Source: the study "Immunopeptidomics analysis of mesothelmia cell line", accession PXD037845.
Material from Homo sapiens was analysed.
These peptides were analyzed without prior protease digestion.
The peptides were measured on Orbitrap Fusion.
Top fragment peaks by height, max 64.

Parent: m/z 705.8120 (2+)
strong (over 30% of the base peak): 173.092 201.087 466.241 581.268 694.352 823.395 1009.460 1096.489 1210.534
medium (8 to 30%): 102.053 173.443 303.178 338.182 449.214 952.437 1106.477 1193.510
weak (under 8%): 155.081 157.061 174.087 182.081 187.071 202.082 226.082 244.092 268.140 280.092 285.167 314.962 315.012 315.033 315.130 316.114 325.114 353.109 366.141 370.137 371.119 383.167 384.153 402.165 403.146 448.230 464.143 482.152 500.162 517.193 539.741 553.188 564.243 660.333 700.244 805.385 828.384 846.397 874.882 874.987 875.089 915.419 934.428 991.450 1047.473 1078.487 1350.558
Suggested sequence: AENSGEELDQRY, 99%
PTMs: none | Calculated mass: 1409.6059 Da | Precursor error: +2.5 ppm | Backbone bonds with an ion: 10 of 11 | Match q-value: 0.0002 | Taxon: Homo sapiens | Observed mass: 1409.609 Da | Residues whose order the peaks leave open: A1-E2
Annotated peaks:
- 466.24: y3
- 1009.46: y8
- 1096.49: y9
- 823.40: y6
- 694.35: y5
- 1210.53: y10
- 201.09: b2
- 581.27: y4
- 173.09: a2
- 952.44: y7
- 1193.51: y10-NH3
- 449.21: y3-NH3
- 338.18: y2
- 934.43: y7-H2O
- 805.39: y6-H2O
- 202.08: int NS
- 244.09: int EN
- 991.45: y8-H2O
- 315.13: b3
- 1078.49: y9-H2O
- 174.09: int NS-CO
- 700.24: b7-NH3
- 226.08: int EN-H2O
- 285.17: int QR
- 564.24: y4-NH3
- 187.07: int GE
- 182.08: y1
- 448.23: y3-H2O
- 316.11: int GEE
- 402.17: b4
- 403.15: int SGEE
- 384.15: b4-H2O
- 539.74: y9-H2O++